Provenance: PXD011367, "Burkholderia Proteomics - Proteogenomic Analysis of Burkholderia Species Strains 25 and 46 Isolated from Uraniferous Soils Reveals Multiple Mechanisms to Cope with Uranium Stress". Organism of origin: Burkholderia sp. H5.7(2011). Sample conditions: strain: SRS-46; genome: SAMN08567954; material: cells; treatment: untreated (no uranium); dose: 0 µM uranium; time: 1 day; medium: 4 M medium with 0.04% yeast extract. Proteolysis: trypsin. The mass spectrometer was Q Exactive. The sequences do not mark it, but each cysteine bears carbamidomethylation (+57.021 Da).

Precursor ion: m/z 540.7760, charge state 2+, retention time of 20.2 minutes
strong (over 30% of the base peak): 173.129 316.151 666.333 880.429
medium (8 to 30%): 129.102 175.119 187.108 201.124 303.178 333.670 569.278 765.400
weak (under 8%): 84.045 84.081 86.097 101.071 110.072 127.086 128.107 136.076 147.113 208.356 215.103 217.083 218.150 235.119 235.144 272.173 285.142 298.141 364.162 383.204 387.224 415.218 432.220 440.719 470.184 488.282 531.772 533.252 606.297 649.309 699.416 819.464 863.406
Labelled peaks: {"y1": 175.119, "y2": 303.178, "y3": 432.220, "y4": 569.278, "y4²⁺": 285.142, "y5": 666.333, "y5²⁺": 333.670, "y6": 765.400, "y6²⁺": 383.204, "y7": 880.429, "y7²⁺": 440.719, "b2": 201.124, "b3": 316.151, "b4": 415.218, "y5-NH3": 649.309, "y7-NH3": 863.406, "b3-H2O": 298.141, "a2": 173.129, "a4": 387.224, "precursor-H2O²⁺": 531.772, "internal VD-CO": 187.108, "internal VD": 215.103, "internal PH": 235.119, "internal PHE": 364.162, "imm E-H2O": 84.045, "imm Q": 101.071, "imm H": 110.072}
Candidates, best first:
1. TVDVPHEQR (0.99)
Modified residues: none; Calculated mass: 1079.5360 Da; Error: +1.4 ppm; Matched intensity: 90%; Order not shown by the fragments: T1-V2